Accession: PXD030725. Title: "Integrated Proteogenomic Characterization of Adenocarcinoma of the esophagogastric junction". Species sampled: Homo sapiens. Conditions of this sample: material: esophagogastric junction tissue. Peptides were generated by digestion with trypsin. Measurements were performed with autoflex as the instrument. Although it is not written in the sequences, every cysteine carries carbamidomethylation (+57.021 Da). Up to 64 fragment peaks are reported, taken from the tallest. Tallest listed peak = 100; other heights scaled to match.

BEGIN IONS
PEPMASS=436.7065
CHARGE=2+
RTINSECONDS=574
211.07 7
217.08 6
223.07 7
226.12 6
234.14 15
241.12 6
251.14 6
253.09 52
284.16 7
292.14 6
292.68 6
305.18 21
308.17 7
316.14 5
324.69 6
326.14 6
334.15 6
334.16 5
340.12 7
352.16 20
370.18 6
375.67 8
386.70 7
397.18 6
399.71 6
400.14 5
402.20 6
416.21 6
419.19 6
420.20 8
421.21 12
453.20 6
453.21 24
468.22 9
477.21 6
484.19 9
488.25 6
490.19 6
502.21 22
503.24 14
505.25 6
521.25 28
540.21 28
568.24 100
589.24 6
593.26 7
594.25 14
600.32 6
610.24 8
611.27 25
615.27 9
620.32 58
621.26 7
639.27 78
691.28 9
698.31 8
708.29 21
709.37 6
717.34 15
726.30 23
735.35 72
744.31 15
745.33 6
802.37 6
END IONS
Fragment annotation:
  234.14 y2
  305.18 y3
  420.20 y4
  521.25 y5
  620.32 y6
  735.35 y7
  253.09 b2
  352.16 b3
  453.21 b4
  568.24 b5
  639.27 b6
  726.30 b7
  402.20 y4-H2O
  503.24 y5-H2O
  717.34 y7-H2O
  334.15 b3-H2O
  621.26 b6-H2O
  708.29 b7-H2O
  611.27 a6
  698.31 a7
Peptide call: HDVTDASK
P(correct): 99%
Also possible: none found
Modifications: none; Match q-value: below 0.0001; Source protein: Filamin-A (FLNA, P21333); Position in protein: 1443-1450; Species: Homo sapiens; Specificity: one end was not made by the enzyme; Order not fixed by the main ion series: none